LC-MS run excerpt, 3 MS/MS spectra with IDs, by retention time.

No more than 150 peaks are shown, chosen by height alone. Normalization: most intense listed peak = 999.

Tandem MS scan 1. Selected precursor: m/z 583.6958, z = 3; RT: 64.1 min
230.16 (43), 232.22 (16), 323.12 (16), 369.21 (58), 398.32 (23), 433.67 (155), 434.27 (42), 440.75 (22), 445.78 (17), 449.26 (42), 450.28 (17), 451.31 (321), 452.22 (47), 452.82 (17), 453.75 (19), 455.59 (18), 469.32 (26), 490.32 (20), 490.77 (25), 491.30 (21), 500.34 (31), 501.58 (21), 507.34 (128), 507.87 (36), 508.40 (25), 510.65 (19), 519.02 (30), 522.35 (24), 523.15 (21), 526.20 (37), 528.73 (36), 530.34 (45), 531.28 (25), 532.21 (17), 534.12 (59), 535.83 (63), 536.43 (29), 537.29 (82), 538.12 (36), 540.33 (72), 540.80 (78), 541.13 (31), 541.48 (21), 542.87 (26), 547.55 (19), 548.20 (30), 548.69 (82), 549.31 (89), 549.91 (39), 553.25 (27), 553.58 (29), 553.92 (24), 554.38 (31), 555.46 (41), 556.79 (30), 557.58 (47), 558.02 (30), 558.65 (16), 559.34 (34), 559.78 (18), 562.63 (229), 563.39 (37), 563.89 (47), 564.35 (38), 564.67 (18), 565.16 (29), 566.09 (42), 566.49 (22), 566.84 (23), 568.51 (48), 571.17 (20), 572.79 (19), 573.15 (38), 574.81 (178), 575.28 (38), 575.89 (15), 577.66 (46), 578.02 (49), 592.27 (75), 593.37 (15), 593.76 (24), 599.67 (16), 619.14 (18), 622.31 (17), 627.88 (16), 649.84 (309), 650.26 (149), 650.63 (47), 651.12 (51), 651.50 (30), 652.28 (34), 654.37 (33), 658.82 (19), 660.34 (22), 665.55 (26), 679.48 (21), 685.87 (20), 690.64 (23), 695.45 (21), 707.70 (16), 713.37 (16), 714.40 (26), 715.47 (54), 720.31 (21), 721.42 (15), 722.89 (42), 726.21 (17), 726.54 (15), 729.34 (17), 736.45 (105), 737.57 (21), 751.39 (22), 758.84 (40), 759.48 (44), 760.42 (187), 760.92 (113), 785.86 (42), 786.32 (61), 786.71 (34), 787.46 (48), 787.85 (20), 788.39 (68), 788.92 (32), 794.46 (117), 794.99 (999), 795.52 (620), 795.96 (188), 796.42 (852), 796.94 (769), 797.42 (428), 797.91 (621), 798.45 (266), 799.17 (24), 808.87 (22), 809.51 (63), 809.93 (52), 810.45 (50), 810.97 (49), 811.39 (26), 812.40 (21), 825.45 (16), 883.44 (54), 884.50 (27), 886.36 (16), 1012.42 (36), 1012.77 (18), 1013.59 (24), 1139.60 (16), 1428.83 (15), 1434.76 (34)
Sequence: [TMTpro]-K[TMTpro]EFGLDK[TMTpro] (fairly high)
Fragment assignments: y1 = 451.31, b6 2+ = 649.84, y4 = 736.45, y2-NH3 = 549.31, y5 = 883.44, y1 13C = 452.22, y5 13C = 884.50, y2 = 566.49, y3 = 679.48

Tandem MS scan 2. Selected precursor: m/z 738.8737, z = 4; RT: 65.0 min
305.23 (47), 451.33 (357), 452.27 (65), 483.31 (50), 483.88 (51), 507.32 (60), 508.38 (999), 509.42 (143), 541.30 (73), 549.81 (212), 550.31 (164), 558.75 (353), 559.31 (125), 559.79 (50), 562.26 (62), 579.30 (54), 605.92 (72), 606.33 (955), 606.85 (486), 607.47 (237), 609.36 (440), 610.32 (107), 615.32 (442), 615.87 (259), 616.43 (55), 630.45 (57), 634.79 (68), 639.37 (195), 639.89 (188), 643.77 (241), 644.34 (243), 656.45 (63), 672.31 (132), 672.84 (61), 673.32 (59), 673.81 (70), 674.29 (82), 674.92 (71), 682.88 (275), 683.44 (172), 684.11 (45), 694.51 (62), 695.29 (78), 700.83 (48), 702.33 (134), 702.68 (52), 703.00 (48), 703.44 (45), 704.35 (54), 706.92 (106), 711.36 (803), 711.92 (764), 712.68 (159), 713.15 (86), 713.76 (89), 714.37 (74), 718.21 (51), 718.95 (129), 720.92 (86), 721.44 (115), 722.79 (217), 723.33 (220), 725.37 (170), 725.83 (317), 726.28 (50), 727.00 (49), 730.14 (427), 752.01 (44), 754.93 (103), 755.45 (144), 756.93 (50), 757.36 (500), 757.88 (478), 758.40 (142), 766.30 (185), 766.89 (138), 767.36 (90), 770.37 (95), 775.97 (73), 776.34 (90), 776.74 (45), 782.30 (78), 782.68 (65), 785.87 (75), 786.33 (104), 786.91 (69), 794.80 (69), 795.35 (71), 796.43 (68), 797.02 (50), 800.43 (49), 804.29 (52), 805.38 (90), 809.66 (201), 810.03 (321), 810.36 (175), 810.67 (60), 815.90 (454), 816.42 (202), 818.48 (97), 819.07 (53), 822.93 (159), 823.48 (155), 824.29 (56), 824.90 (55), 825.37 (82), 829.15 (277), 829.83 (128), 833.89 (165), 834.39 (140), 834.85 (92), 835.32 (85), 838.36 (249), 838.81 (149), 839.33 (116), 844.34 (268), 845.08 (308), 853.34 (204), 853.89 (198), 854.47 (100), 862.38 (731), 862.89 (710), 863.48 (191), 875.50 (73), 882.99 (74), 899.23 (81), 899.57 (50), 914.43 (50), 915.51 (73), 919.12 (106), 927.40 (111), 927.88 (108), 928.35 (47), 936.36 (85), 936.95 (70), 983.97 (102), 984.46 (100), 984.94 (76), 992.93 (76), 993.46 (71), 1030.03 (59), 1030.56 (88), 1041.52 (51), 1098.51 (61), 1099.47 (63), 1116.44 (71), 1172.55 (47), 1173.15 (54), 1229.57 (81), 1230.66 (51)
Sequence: [TMTpro]-YTSAC[Carbamidomethyl]QTIGGTSGSPVIDDETGK[TMTpro] (high)
Fragment assignments: y2 = 508.38, y11 2+ = 711.36, y15 2+ = 862.38, b12-H2O 2+ = 757.36, y3 = 609.36, y1 = 451.33, b14 2+ = 838.36, b11 2+ = 722.79, y5 = 853.34, b12 2+ = 766.30, y14 2+ = 833.89, y2 13C = 509.42, y4-NH3 = 721.44, y3 13C = 610.32, y16 2+ = 919.12, y12 2+ = 754.93, y13 2+ = 805.38, b8 = 1229.57, b7 = 1116.44, y1 13C = 452.27, b3 = 656.45, b8 13C = 1230.66

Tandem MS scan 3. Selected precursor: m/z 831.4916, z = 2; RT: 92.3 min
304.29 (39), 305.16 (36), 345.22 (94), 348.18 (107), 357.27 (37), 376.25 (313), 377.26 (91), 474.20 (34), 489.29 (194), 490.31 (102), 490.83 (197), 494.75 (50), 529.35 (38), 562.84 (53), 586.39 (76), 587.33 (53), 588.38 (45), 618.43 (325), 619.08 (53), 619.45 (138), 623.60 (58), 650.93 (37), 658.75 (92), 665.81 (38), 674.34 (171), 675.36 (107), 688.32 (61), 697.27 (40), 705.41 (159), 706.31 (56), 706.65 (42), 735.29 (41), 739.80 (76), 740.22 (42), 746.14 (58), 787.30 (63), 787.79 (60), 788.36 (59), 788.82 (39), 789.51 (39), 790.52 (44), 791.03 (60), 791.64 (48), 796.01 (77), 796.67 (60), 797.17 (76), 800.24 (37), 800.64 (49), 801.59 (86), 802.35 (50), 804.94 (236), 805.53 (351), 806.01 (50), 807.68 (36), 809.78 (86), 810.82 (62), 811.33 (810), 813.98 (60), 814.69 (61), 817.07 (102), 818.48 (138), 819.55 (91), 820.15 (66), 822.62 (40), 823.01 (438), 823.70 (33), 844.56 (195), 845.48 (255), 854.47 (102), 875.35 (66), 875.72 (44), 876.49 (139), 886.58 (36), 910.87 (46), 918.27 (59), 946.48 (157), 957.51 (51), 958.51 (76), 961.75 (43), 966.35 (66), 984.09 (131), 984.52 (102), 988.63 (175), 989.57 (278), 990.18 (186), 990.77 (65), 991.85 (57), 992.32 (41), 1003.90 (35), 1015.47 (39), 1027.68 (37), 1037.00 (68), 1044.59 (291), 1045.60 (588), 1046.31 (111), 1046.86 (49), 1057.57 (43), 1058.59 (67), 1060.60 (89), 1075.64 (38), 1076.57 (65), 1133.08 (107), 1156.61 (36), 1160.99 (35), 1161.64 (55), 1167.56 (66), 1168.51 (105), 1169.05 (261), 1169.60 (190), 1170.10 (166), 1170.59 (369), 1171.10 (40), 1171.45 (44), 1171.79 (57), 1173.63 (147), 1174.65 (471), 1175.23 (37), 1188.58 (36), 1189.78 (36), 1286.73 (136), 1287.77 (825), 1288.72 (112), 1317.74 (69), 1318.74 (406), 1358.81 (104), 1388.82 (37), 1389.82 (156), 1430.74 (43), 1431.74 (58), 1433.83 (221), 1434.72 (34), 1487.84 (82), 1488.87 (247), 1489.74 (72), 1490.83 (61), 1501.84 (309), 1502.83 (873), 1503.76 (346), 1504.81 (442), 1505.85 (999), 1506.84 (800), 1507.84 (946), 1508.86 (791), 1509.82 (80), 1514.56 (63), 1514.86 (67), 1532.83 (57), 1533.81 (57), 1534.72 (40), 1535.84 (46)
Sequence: [TMTpro]-ALESLGISLEAVR (fairly high)
Fragment assignments: b3 = 618.43, b1 = 376.25, y10 = 1044.59, y8 = 844.56, b2 = 489.29, b7 = 988.63, y6 = 674.34, b4 = 705.41, y11 = 1173.63, b5 = 818.48, y12 = 1286.73, a1 = 348.18, y3 = 345.22, b5 13C = 819.55, b1 13C = 377.26, b12 = 1487.84, b10 = 1317.74, b4 13C = 706.31, y9 = 957.51, a5 = 790.52, b8-H2O = 1057.57, b8 = 1075.64, b11 = 1388.82, y11-NH3 = 1156.61, b9 = 1188.58, y4 = 474.20

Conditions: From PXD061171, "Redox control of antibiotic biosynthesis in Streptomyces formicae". The sample is from Streptomyces formicae. Experimental condition: material: whole-cell biomass; medium: SFM agar; time: 5 days growth. The digestion used trypsin. Instrument and fragmentation method: Orbitrap Eclipse, CID. Fragments were measured at unit resolution, so match them within 0.5 m/z.